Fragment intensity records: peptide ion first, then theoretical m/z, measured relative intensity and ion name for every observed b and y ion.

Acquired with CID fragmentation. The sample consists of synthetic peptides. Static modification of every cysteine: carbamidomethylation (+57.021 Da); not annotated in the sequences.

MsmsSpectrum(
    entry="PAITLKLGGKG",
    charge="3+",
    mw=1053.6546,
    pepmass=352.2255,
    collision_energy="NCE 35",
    peak_list=[
    (479.308, 999, "y10^2+"),
    (443.790, 979, "y9^2+"),
    (431.261, 899, "y5"),
    (318.177, 500, "y4"),
    (216.134, 440, "y5^2+"),
    (387.248, 320, "y8^2+"),
    (169.097, 280, "b2"),
    (496.313, 240, "b5"),
    (336.724, 180, "y7^2+"),
    (383.229, 180, "b4"),
    (280.182, 160, "y6^2+"),
    (369.250, 160, "b7^2+"),
    (624.408, 140, "b6"),
    (282.181, 120, "b3"),
    (312.708, 100, "b6^2+"),
    (672.440, 100, "y7"),
    (261.156, 80, "y3"),
    (559.356, 80, "y6"),
    (490.319, 60, "b10^2+"),
    (397.760, 40, "b8^2+"),
    (773.488, 40, "y8"),
    (204.134, 20, "y2"),
    (426.271, 20, "b9^2+")
]
)

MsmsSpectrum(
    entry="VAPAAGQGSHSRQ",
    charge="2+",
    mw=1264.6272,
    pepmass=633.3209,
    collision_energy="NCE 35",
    peak_list=[
    (548.268, 999, "y11^2+"),
    (560.286, 80, "b12^2+"),
    (583.787, 60, "y12^2+"),
    (856.402, 60, "y8"),
    (671.322, 40, "y6"),
    (390.210, 30, "y3"),
    (927.439, 30, "y9"),
    (410.240, 20, "b5"),
    (464.223, 20, "y9^2+"),
    (595.320, 20, "b7"),
    (614.300, 20, "y5"),
    (876.432, 20, "b10"),
    (1095.529, 20, "y11"),
    (527.268, 10, "y4"),
    (799.381, 10, "y7")
]
)

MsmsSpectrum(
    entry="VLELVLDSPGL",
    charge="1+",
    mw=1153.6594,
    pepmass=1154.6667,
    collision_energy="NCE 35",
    peak_list=[
    (869.498, 999, "b8"),
    (667.439, 240, "b6"),
    (782.466, 190, "b7"),
    (554.355, 170, "b5"),
    (1023.572, 100, "b10"),
    (601.319, 80, "y6"),
    (455.286, 70, "b4"),
    (700.388, 50, "y7"),
    (966.551, 50, "b9"),
    (813.472, 30, "y8"),
    (942.514, 30, "y9")
]
)

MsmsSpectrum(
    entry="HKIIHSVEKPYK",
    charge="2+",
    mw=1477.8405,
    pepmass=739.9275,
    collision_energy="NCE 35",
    peak_list=[
    (1213.694, 999, "y10"),
    (944.531, 813, "b8"),
    (535.324, 767, "y4"),
    (1100.610, 720, "y9"),
    (1072.626, 697, "b9"),
    (987.526, 674, "y8"),
    (407.229, 511, "y3"),
    (850.467, 395, "y7"),
    (666.875, 349, "b11^2+"),
    (671.398, 325, "y11^2+"),
    (379.245, 279, "b3"),
    (492.329, 279, "b4"),
    (266.161, 256, "b2"),
    (629.388, 256, "b5"),
    (815.489, 186, "b7"),
    (536.817, 163, "b9^2+"),
    (408.248, 139, "b7^2+"),
    (716.420, 116, "b6"),
    (607.351, 93, "y10^2+"),
    (664.366, 93, "y5"),
    (763.435, 93, "y6"),
    (310.176, 70, "y2"),
    (585.343, 23, "b10^2+"),
    (1332.742, 23, "b11")
]
)

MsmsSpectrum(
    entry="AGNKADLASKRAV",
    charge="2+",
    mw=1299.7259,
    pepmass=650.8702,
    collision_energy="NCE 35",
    peak_list=[
    (930.537, 999, "y9"),
    (744.473, 829, "y7"),
    (557.268, 799, "b6"),
    (859.500, 799, "y8"),
    (560.352, 430, "y5"),
    (631.389, 410, "y6"),
    (592.331, 360, "b12^2+"),
    (529.819, 270, "y10^2+"),
    (586.841, 250, "y11^2+"),
    (442.241, 200, "b5"),
    (670.352, 140, "b7"),
    (741.389, 140, "b8"),
    (345.224, 130, "y3"),
    (473.319, 130, "y4"),
    (615.352, 120, "y12^2+"),
    (371.204, 100, "b4"),
    (828.421, 90, "b9"),
    (956.516, 70, "b10"),
    (243.109, 50, "b3"),
    (1058.632, 40, "y10"),
    (430.253, 30, "y8^2+"),
    (478.762, 20, "b10^2+"),
    (465.772, 10, "y9^2+")
]
)

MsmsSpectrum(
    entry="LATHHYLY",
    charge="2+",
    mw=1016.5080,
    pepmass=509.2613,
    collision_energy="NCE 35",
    peak_list=[
    (418.724, 999, "b7^2+"),
    (836.441, 390, "b7"),
    (723.357, 180, "b6"),
    (182.081, 170, "y1"),
    (362.182, 150, "b6^2+"),
    (417.201, 120, "y6^2+"),
    (833.394, 90, "y6"),
    (295.165, 80, "y2"),
    (452.719, 50, "y7^2+"),
    (560.294, 50, "b5"),
    (185.128, 30, "b2"),
    (595.287, 30, "y4"),
    (732.346, 30, "y5"),
    (458.229, 20, "y3"),
    (904.431, 10, "y7")
]
)

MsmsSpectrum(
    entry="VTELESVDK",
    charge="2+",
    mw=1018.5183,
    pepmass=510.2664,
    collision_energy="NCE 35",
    peak_list=[
    (819.409, 999, "y7"),
    (690.367, 360, "y6"),
    (577.283, 320, "y5"),
    (201.123, 270, "b2"),
    (448.240, 260, "y4"),
    (920.457, 180, "y8"),
    (262.140, 140, "y2"),
    (443.250, 120, "b4"),
    (460.732, 100, "y8^2+"),
    (572.293, 100, "b5"),
    (330.166, 70, "b3"),
    (361.208, 50, "y3"),
    (758.393, 40, "b7"),
    (873.420, 40, "b8"),
    (410.208, 30, "y7^2+"),
    (659.325, 20, "b6")
]
)

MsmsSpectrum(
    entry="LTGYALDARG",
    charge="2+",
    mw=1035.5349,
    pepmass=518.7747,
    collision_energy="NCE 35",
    peak_list=[
    (822.410, 999, "y8"),
    (602.326, 779, "y6"),
    (531.289, 529, "y5"),
    (418.204, 410, "y4"),
    (303.178, 350, "y3"),
    (215.139, 270, "b2"),
    (435.224, 170, "b4"),
    (506.261, 170, "b5"),
    (462.233, 150, "y9^2+"),
    (481.259, 150, "b9^2+"),
    (619.345, 130, "b6"),
    (765.389, 130, "y7"),
    (734.372, 120, "b7"),
    (923.458, 90, "y9"),
    (411.709, 40, "y8^2+"),
    (232.140, 30, "y2"),
    (272.160, 20, "b3"),
    (805.409, 20, "b8")
]
)

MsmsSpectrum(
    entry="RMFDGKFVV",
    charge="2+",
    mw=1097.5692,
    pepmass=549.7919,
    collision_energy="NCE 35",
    peak_list=[
    (491.252, 999, "b8^2+"),
    (492.318, 290, "y4"),
    (735.361, 270, "b6"),
    (882.429, 120, "b7"),
    (435.217, 110, "b3"),
    (217.155, 80, "y2"),
    (246.663, 80, "y4^2+"),
    (441.718, 70, "b7^2+"),
    (607.266, 40, "b5"),
    (368.184, 30, "b6^2+"),
    (471.741, 30, "y8^2+"),
    (288.149, 20, "b2"),
    (332.687, 20, "y6^2+"),
    (364.223, 20, "y3"),
    (304.136, 10, "b5^2+")
]
)

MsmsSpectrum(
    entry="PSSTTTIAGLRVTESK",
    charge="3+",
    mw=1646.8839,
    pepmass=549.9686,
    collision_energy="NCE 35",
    peak_list=[
    (732.407, 999, "y14^2+"),
    (775.923, 829, "y15^2+"),
    (537.319, 290, "y10^2+"),
    (707.880, 230, "b14^2+"),
    (638.367, 170, "y12^2+"),
    (688.891, 170, "y13^2+"),
    (234.145, 140, "y2"),
    (373.172, 110, "b4"),
    (587.843, 90, "y11^2+"),
    (185.092, 60, "b2"),
    (751.396, 60, "b15^2+"),
    (416.748, 40, "y7^2+"),
    (445.259, 40, "y8^2+"),
    (480.777, 30, "y9^2+"),
    (643.359, 30, "b13^2+"),
    (688.351, 30, "b7"),
    (719.405, 30, "y6"),
    (759.388, 30, "b8"),
    (889.510, 30, "y8"),
    (272.124, 20, "b3"),
    (464.235, 20, "y4"),
    (592.835, 20, "b12^2+"),
    (960.547, 20, "y9"),
    (474.219, 10, "b5"),
    (575.267, 10, "b6")
]
)

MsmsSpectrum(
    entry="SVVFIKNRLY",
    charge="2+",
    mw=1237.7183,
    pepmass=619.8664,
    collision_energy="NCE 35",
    peak_list=[
    (526.816, 999, "y8^2+"),
    (693.404, 679, "y5"),
    (472.787, 539, "b8^2+"),
    (565.309, 480, "y4"),
    (806.488, 470, "y6"),
    (953.557, 440, "y7"),
    (477.282, 360, "y7^2+"),
    (529.329, 240, "b9^2+"),
    (1052.625, 210, "y8"),
    (286.176, 190, "b3"),
    (433.245, 180, "b4"),
    (187.108, 80, "b2"),
    (546.329, 80, "b5"),
    (451.266, 70, "y3"),
    (403.748, 60, "y6^2+"),
    (576.350, 50, "y9^2+"),
    (347.206, 40, "y5^2+"),
    (788.466, 30, "b7"),
    (944.568, 30, "b8"),
    (295.165, 20, "y2"),
    (674.424, 10, "b6")
]
)

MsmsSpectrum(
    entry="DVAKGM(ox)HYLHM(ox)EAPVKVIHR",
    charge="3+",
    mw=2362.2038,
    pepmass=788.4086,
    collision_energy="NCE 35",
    peak_list=[
    (975.495, 999, "y16^2+"),
    (758.340, 916, "b13^2+"),
    (848.547, 750, "y7"),
    (755.350, 666, "b7"),
    (751.494, 500, "y6"),
    (658.300, 416, "b11^2+"),
    (723.406, 416, "y12^2+"),
    (722.821, 333, "b12^2+"),
    (460.295, 250, "y8^2+"),
    (598.334, 250, "y10^2+"),
    (652.425, 250, "y5"),
    (666.864, 250, "y11^2+"),
    (873.467, 250, "y14^2+"),
    (919.584, 250, "y8"),
    (920.448, 250, "b16^2+"),
    (1031.498, 250, "b9"),
    (524.330, 166, "y4"),
    (584.782, 166, "b10^2+"),
    (618.292, 166, "b6"),
    (946.985, 166, "y15^2+"),
    (1048.626, 166, "y9"),
    (1095.053, 166, "b19^2+"),
    (425.262, 83, "y3"),
    (804.938, 83, "y13^2+"),
    (856.400, 83, "b15^2+"),
    (1026.524, 83, "b18^2+"),
    (1039.543, 83, "y17^2+")
]
)

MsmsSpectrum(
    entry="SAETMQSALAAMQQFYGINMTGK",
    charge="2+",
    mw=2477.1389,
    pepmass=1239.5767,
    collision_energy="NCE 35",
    peak_list=[
    (1488.697, 999, "y13"),
    (1417.660, 779, "y12"),
    (1559.734, 709, "y14"),
    (883.434, 569, "y8"),
    (720.371, 549, "y7"),
    (1030.503, 500, "y9"),
    (1286.620, 500, "y11"),
    (1158.561, 470, "y10"),
    (1928.888, 440, "b18"),
    (550.265, 400, "y5"),
    (1672.819, 310, "y15"),
    (1061.493, 280, "b11"),
    (1192.534, 240, "b12"),
    (1758.783, 240, "b16"),
    (990.456, 230, "b10"),
    (1595.719, 190, "b15"),
    (1448.651, 170, "b14"),
    (919.419, 150, "b9"),
    (1830.888, 140, "y17"),
    (1743.856, 130, "y16"),
    (806.335, 110, "b8"),
    (1320.592, 110, "b13"),
    (1160.542, 100, "y21^2+"),
    (663.349, 70, "y6"),
    (1045.497, 60, "y19^2+"),
    (1196.061, 60, "y22^2+"),
    (1815.804, 60, "b17"),
    (436.222, 50, "y4"),
    (915.948, 50, "y17^2+"),
    (1958.946, 50, "y18"),
    (735.298, 40, "b7"),
    (520.207, 30, "b5"),
    (979.977, 30, "y18^2+"),
    (648.266, 20, "b6"),
    (1096.021, 20, "y20^2+"),
    (643.814, 10, "y11^2+")
]
)

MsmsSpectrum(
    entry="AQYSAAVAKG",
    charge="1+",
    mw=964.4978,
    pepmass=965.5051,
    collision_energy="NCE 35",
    peak_list=[
    (691.341, 999, "b7"),
    (762.378, 989, "b8"),
    (592.273, 470, "b6"),
    (603.346, 380, "y7"),
    (766.409, 200, "y8"),
    (890.473, 130, "b9"),
    (445.277, 120, "y5"),
    (374.240, 110, "y4"),
    (516.314, 110, "y6"),
    (521.235, 80, "b5"),
    (363.166, 40, "b3"),
    (450.198, 20, "b4"),
    (894.468, 10, "y9")
]
)